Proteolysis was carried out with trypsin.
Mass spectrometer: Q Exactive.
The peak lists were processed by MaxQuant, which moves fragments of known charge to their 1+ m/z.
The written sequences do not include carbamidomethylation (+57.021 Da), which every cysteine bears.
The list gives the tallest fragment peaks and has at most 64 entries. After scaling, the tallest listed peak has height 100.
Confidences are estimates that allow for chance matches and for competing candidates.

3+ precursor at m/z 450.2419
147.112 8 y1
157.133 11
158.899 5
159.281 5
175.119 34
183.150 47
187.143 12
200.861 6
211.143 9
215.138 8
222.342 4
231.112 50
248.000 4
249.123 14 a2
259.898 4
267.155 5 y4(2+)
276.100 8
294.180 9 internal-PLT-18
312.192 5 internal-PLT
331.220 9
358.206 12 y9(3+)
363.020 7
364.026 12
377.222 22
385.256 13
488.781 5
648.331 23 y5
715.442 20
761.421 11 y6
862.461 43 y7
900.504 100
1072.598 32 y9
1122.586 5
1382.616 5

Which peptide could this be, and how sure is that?
EFPLTIDETRK
Assignment confidence: 99%